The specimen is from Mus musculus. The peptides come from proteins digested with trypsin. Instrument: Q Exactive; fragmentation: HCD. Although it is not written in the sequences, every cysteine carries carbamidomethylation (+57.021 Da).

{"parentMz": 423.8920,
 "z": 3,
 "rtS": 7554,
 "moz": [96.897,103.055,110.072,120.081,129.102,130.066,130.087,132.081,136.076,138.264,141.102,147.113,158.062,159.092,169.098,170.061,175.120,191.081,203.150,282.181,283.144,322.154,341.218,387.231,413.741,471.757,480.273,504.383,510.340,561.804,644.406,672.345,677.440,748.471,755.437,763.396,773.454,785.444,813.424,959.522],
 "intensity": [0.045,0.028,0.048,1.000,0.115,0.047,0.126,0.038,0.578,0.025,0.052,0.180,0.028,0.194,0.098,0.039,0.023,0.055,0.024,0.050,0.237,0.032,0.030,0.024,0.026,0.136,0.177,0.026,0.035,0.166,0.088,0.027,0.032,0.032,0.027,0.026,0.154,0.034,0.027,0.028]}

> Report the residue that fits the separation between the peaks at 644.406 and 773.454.
The gap comes to 129.048. The residue that fits is glutamate (E), residue mass 129.043.

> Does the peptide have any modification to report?
No modifications to list.

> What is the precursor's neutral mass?
1268.654 Da, from (m/z − 1.00728) × 3.

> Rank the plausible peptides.
1. FYWEDRLLK, probability 99%

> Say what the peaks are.
immonium F (120.081), immonium Y (136.076), a2 (283.144), immonium W (159.092), y1 (147.113), y7++ (480.273), y8++ (561.804), y6 (773.454), y7-NH3++ (471.757), y1-NH3 (130.087), y1-H2O (129.102), y5 (644.406), y7 (959.522), y6-H2O (755.437), y6++ (387.231)